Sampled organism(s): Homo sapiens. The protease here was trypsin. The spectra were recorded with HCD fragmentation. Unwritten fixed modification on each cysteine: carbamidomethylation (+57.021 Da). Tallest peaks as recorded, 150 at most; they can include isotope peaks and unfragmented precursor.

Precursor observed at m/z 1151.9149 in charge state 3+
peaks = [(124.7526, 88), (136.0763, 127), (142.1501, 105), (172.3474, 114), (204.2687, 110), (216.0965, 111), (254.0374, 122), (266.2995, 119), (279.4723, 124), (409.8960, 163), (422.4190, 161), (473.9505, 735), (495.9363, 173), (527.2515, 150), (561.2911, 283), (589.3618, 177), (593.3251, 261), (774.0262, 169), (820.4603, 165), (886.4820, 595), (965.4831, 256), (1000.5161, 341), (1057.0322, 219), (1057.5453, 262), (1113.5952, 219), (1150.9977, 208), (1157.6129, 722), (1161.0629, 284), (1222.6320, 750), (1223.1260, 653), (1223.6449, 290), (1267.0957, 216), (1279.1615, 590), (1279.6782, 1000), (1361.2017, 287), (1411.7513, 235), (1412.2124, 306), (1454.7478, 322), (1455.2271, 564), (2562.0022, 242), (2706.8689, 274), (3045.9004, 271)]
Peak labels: 136.0763 imm(Y); 527.2515 b5-18; 593.3251 y5; 886.4820 y7; 1000.5161 y18^2+; 1057.0322 y19^2+; 1113.5952 y20^2+; 1222.6320 y22^2+; 1223.1260 y22^2+ isotope; 1279.1615 y23^2+; 1454.7478 y26^2+
Sequence: LDTNTSTYLMSLLANDTLNIVASDHRPFTTK via the M+1 peak - 60%
Neutral mass: 3452.723 Da (M+1 peak)